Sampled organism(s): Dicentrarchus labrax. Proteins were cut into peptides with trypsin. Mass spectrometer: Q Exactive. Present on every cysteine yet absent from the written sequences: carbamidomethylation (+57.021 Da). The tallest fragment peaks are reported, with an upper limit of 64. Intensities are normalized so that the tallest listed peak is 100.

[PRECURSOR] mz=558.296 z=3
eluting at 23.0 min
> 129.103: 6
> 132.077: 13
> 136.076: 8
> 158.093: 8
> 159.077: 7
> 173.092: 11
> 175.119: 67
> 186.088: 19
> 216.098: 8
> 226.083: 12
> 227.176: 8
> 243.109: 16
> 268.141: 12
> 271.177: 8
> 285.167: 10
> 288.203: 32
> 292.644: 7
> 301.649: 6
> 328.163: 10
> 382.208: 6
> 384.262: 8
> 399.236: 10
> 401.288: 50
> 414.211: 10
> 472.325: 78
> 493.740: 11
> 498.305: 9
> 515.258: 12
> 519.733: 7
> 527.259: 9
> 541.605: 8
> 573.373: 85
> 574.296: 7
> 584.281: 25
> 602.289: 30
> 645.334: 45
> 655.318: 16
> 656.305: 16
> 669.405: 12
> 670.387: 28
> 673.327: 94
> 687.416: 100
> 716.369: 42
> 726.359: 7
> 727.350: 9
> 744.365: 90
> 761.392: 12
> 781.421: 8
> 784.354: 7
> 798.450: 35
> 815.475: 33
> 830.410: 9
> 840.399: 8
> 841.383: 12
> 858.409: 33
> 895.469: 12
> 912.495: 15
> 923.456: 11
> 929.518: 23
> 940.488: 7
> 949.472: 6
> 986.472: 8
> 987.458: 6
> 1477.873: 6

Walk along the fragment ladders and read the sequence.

The precursor sits at m/z 558.296 with charge 3+, so the neutral mass is 1671.866 Da.

y-ion series, C-terminus onward, starting at 19.018 (water plus a proton):
y1 175.119: +156.101 = R
y2 288.203: +113.084 = L/I
y3 401.288: +113.085 = L/I
y4 472.325: +71.037 = A
y5 573.373: +101.048 = T
y6 687.416: +114.043 = N
y7 815.475: +128.059 = Q
y8 929.518: +114.043 = N
From the end of the y ladder to the whole peptide (MH+): 743.36 = a stretch that the mass alone does not identify

b series read N-terminus first; origin at a proton (1.007):
b2 285.167: +284.160 = possibly Q + R (order not shown)
b3 414.211: +129.044 = E
b4 515.258: +101.047 = T
b5 602.289: +87.031 = S
b6 673.327: +71.038 = A
b7 744.365: +71.038 = A
b8 858.409: +114.044 = N
b9 986.472: +128.063 = Q

These steps get as far as <284.160>ETSAANQNTALLR, leaving the gaps open. L is written for L/I.

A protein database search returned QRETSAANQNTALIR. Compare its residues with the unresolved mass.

QR accounts for the 284.160 gap (calc. 284.160).
Its calculated mass is 1671.865 Da, and the precursor gives 1671.866.

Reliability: very high, 99%
Ions assigned: 687.416: y6; 673.327: b6; 744.365: b7; 573.373: y5; 472.325: y4; 175.119: y1; 401.288: y3; 645.334: a6; 716.369: a7; 798.450: y7-NH3; 858.409: b8; 815.475: y7; 288.203: y2; 602.289: b5; 670.387: y6-NH3; 584.281: b5-H2O; 929.518: y8; 186.088: internal AN; 656.305: b6-NH3; 243.109: internal NQ; 655.318: b6-H2O; 912.495: y8-NH3; 268.141: b2-NH3; 515.258: b4; 669.405: y6-H2O; 841.383: b8-NH3; 173.092: internal TA; 493.740: b9(2+); 285.167: b2; 414.211: b3; 399.236: y7-H2O(2+); 328.163: b6-H2O(2+); 830.410: a8; 158.093: y1-NH3; 840.399: b8-H2O; 986.472: b9; 271.177: y2-NH3; 216.098: internal NT; 384.262: y3-NH3; 227.176: internal LI; 159.077: internal SA; 292.644: b5-H2O(2+); 574.296: a5; 726.359: b7-H2O; 301.649: b5(2+)